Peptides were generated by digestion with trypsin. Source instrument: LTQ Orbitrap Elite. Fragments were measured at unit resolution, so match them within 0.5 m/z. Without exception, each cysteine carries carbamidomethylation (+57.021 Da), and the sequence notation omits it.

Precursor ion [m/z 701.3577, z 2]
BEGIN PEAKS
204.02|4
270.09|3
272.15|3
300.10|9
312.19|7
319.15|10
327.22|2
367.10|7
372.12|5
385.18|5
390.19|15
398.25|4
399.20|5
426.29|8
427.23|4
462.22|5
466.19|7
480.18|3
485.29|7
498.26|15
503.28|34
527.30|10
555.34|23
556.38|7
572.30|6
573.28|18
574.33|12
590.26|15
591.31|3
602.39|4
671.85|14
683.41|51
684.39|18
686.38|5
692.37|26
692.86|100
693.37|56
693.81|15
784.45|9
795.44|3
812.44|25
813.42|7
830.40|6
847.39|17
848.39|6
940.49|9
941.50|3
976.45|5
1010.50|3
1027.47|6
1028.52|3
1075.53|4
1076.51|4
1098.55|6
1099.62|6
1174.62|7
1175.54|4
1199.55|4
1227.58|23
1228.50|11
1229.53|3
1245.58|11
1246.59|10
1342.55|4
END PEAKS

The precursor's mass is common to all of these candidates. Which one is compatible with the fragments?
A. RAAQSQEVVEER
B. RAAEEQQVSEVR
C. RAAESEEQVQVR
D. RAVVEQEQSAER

RAVVEQEQSAER, listed as D.

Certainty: 99%
Assignments:
327.22 b(3)
398.25 a(4)
426.29 b(4)
462.22 y(4)
527.30 a(5)
555.34 b(5)
556.38 b(5) M+1
572.30 y(5)-18
573.28 y(5)-17
590.26 y(5)
591.31 y(5) M+1
683.41 b(6)
684.39 b(6) M+1
692.37 precursor-18^2
784.45 a(7)
795.44 b(7)-17
812.44 b(7)
813.42 b(7) M+1
830.40 y(7)-17
847.39 y(7)
848.39 y(7) M+1
940.49 b(8)
941.50 b(8) M+1
976.45 y(8)
1010.50 b(9)-17
1027.47 b(9)
1028.52 b(9) M+1
1075.53 y(9)
1098.55 b(10)
1174.62 y(10)
1175.54 y(10) M+1
1227.58 b(11)
1228.50 b(11) M+1
1245.58 y(11)
1246.59 y(11) M+1